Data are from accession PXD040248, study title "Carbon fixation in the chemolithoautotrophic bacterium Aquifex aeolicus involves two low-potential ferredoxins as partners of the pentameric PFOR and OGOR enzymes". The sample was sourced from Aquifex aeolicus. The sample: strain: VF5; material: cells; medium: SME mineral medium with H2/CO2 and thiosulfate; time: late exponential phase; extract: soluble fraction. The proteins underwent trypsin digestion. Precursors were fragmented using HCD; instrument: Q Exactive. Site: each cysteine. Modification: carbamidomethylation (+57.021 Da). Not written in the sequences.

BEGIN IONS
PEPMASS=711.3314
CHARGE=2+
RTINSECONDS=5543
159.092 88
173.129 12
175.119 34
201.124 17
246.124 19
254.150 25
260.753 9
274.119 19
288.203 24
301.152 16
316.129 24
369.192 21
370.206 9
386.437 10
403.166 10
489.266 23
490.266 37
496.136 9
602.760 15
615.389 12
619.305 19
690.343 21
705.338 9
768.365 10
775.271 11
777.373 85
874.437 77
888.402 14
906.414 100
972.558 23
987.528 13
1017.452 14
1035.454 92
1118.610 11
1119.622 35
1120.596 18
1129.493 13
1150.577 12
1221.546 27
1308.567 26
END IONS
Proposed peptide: LSWEESAESVER [almost certain, 99%]
Modified residues: none | Chemical formula: C60H92N16O24 | Precursor mass error: +0.8 ppm | Share of listed intensity explained: 64% | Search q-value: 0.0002 | Observed mass: 1420.648 Da
Ion assignments:
y8 906.41
y9 1035.45
imm(W) 159.09
y7 777.37
y4 490.27
y1 175.12
y10 1221.55
y11 1308.57
internal WE 316.13
y6 690.34
b3-H2O 369.19
internal SW 274.12
y5 619.31
internal SW-CO 246.12
b2 201.12
y10-NH3 2+ 602.76
y9-H2O 1017.45
y8-H2O 888.40
a2 173.13